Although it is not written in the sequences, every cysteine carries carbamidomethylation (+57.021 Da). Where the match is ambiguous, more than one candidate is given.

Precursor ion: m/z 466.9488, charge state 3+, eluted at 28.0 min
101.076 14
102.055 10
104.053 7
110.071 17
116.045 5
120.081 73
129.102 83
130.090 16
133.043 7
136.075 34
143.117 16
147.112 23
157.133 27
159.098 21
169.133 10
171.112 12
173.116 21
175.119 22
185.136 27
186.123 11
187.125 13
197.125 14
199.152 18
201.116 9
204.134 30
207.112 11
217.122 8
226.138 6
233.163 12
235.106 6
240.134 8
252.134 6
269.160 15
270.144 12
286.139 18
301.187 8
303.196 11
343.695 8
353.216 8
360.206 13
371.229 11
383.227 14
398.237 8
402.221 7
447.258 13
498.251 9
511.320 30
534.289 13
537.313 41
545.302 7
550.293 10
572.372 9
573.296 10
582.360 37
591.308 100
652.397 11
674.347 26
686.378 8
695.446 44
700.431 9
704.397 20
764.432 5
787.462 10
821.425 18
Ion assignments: y1-H2O at 129.10 | y1 at 147.11 | a2 at 157.13 | y2-H2O at 186.12 | b4-NH3(2+) at 197.13 | y2 at 204.13 | int PTA-H2O at 252.13 | int PTA at 270.14 | y8-H2O(2+) at 343.70 | int LIGS at 371.23 | int PTAL at 383.23 | int KPTA at 398.24 | y5 at 447.26 | b5 at 511.32 | y6 at 534.29 | y7-H2O at 573.30 | b6 at 582.36 | y7 at 591.31 | y8-H2O at 686.38 | b7 at 695.45 | y8 at 704.40
Proposed sequence: AIKPTALIGSSGVGK, 99%
Matched intensity: 45%
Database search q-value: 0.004
Neutral mass: 1397.825 Da

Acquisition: Organism of origin: Musa AAB Group. The sample: material: fruit pulp; extract: phenol extraction, ammonium acetate precipitation, tryptic digest. Protein cleavage by trypsin. The instrument used was Q Exactive.